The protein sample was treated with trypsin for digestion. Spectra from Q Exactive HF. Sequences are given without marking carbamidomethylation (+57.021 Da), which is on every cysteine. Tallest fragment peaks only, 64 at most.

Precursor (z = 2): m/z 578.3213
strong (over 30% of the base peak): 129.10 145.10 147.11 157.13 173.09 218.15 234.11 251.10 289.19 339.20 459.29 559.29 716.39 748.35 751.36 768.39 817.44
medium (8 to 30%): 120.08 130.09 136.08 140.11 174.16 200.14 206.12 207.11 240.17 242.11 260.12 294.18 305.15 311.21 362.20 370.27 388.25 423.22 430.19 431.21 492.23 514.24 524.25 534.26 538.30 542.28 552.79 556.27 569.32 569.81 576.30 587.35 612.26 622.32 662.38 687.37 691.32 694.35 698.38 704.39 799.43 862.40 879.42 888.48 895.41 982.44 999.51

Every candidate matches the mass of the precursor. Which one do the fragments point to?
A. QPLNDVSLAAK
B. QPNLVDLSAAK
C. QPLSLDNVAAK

Option C: QPLSLDNVAAK.

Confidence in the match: very high
Fragment ions: 129.10 (y1-H2O) | 130.09 (y1-NH3) | 147.11 (y1) | 200.14 (y2-H2O) | 218.15 (y2) | 289.19 (y3) | 311.21 (a3) | 339.20 (b3) | 388.25 (y4) | 430.19 (int SLDN) | 569.32 (p-H2O 2+) | 569.81 (p-NH3 2+) | 751.36 (b7-NH3) | 768.39 (b7) | 799.43 (y8-H2O) | 817.44 (y8)